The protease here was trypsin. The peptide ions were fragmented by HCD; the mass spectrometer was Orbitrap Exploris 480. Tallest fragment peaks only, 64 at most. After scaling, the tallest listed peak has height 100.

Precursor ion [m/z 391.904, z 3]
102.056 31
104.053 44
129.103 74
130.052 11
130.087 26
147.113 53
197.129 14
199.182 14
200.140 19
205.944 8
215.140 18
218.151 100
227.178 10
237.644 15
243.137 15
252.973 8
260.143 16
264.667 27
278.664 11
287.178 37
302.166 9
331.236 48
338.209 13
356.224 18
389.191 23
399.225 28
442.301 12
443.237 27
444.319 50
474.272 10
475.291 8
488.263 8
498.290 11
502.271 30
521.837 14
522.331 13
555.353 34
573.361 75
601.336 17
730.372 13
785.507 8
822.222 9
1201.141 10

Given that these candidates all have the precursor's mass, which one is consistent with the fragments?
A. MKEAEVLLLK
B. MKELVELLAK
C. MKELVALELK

B, that is, MKELVELLAK.

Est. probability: 99%
Fragment annotation:
* 218.151 = y2
* 573.361 = y5
* 129.103 = y1-H2O
* 147.113 = y1
* 444.319 = y4
* 331.236 = y3
* 104.053 = Imm-M
* 555.353 = y5-H2O
* 102.056 = Imm-E
* 502.271 = b4
* 130.087 = y1-NH3
* 389.191 = b3
* 200.140 = y2-H2O
* 215.140 = internal EL-CO
* 601.336 = b5
* 260.143 = b2
* 243.137 = internal EL
* 521.837 = y9^2
* 199.182 = internal LL-CO
* 730.372 = b6
* 227.178 = internal LL
* 474.272 = a4
* 785.507 = y7